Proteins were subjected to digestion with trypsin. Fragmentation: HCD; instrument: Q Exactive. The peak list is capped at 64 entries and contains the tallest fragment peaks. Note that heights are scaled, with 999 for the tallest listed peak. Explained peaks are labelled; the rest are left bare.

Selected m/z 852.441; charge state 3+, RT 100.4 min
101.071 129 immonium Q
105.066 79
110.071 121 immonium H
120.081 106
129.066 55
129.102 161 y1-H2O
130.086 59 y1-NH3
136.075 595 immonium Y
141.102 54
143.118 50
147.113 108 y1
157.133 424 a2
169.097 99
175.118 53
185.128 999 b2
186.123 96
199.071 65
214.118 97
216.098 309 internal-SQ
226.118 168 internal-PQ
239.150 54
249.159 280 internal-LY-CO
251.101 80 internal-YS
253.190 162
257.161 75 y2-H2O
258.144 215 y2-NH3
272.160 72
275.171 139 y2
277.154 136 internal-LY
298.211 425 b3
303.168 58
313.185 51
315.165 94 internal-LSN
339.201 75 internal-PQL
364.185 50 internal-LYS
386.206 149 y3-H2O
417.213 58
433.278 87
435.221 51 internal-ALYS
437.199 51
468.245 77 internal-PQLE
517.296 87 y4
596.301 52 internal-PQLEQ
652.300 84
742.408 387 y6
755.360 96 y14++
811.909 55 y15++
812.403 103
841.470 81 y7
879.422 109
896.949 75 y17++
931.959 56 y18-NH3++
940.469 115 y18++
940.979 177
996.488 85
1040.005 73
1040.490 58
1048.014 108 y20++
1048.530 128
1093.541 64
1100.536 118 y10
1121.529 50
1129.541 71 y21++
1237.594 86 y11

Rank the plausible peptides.
LALYSQSGLLSNAHGSDVPQLEQK (0.99)

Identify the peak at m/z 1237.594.
The ion y11 accounts for m/z 1237.594: the last 11 residues (HGSDVPQLEQK), charge 1+.